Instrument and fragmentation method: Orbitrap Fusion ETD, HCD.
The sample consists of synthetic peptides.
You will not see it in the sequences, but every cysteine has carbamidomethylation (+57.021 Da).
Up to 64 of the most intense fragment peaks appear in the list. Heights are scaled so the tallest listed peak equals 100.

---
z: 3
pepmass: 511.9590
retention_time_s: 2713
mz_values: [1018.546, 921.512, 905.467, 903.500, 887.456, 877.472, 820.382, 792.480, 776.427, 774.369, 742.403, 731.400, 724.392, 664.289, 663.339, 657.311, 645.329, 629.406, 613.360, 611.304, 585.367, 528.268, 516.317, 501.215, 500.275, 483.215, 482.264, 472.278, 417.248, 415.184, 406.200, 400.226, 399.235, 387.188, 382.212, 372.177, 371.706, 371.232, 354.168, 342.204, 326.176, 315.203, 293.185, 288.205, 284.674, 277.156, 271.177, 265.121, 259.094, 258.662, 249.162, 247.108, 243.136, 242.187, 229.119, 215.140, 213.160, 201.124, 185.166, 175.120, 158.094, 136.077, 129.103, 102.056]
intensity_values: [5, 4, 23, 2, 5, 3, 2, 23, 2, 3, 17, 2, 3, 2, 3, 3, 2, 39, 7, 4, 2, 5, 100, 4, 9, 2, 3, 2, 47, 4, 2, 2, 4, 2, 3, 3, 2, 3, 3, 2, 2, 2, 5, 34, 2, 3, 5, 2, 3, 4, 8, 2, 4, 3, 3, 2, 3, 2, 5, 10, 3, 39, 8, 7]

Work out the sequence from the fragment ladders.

Precursor (3+) at m/z 511.9590: neutral mass 1532.855 Da.

y ladder, read from the C-terminal end, beginning with water plus a proton (19.018):
y1 175.120: +156.102 = R
y2 288.205: +113.085 = L/I
y3 417.248: +129.043 = E
y4 516.317: +99.069 = V
y5 629.406: +113.089 = L/I
y7 921.512: +292.106 = a gap consistent with E + Y
Mass difference, last y ion to MH+: 612.35 = a gap that this step does not resolve

Take a proton (1.007) as the start and read the b series from the N-terminus:
b2 242.187: +241.180 = a gap consistent with K + L/I
b3 371.232: +129.045 = E
b4 500.275: +129.043 = E
b5 613.360: +113.085 = L/I
b6 742.403: +129.043 = E
b7 905.467: +163.064 = Y
b8 1018.546: +113.079 = L/I

Together the steps give [241.180]EELEYLVELR, with each open stretch written as its mass. L is written for L/I.

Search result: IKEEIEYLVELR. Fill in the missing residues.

241.180: IK, 241.179 by calculation
Peptide mass: 1532.845 Da (calculated).

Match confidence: 98%
Ions assigned: y1 +R = 175.120 | y2 +L = 288.205 | y3 +E = 417.248 | y4 +V = 516.317 | y4^2 = 258.662 | y5 +L = 629.406 | y5^2 = 315.203 | y7 +EY = 921.512 | b2 +IK = 242.187 | b3 +E = 371.232 | b4 +E = 500.275 | b5 +I = 613.360 | b6 +E = 742.403 | b6^2 = 371.706 | b7 +Y = 905.467 | b8 +L = 1018.546 | y1-NH3 = 158.094 | y2-NH3 = 271.177 | y3-H2O = 399.235 | y3-NH3 = 400.226 | y7-H2O = 903.500 | b4-H2O = 482.264 | b6-H2O = 724.392 | b7-H2O = 887.456 | a4 = 472.278 | a5 = 585.367 | a7 = 877.472 | internal LV-CO = 185.166 | internal VE-CO = 201.124 | internal LV = 213.160 | internal EI-CO = 215.140 | internal VE = 229.119 | internal EI = 243.136 | internal YL-CO = 249.162 | internal EE = 259.094 | internal YL = 277.156 | internal LVE = 342.204 | internal EEI-H2O = 354.168 | internal EEI = 372.177 | internal KEE = 387.188 | internal IEY = 406.200 | internal EEIE = 501.215 | Imm-E = 102.056 | Imm-Y = 136.077